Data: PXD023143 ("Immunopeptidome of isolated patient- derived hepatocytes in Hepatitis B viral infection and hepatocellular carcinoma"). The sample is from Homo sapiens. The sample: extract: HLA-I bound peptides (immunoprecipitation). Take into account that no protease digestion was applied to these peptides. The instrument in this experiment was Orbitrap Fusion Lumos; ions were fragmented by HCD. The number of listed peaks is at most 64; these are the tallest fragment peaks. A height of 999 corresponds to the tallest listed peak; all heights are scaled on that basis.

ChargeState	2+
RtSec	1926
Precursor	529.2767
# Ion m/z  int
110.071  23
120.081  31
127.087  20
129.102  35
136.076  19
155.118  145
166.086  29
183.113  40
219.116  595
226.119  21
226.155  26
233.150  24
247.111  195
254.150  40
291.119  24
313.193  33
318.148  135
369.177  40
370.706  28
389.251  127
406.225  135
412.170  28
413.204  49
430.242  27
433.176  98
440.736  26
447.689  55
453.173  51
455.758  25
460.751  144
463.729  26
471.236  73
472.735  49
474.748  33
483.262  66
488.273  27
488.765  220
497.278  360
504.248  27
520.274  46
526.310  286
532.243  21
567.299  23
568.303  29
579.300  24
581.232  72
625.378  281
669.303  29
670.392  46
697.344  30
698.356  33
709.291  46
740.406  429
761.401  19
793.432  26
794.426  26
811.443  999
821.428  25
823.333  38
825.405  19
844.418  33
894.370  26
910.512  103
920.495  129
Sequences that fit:
- M[Oxidation]VADVHRTL, probability 99%
Formula: C44H76N14O14S | Calculated monoisotopic mass: 1056.5386 Da | Neutral mass: 1056.539 Da | Stretches of unproven order: none
Peak annotations:
110.071  imm H
183.113  b(2)-CH4SO+
219.116  a(2)+
233.150  y(2)+
247.111  b(2)+
254.150  b(3)-CH4SO+
313.193  y(5)++
318.148  b(3)+
369.177  b(4)-CH4SO+
370.706  y(6)++
389.251  y(3)+
406.225  y(7)++
413.204  b(7)++
433.176  b(4)+
455.758  y(8)++
463.729  b(8)++
497.278  p-CH4SO++
504.248  a(5)+
520.274  p-H2O++
526.310  y(4)+
532.243  b(5)+
625.378  y(5)+
669.303  b(6)+
740.406  y(6)+
761.401  b(7)-CH4SO+
793.432  y(7)-H2O+
811.443  y(7)+
825.405  b(7)+
910.512  y(8)+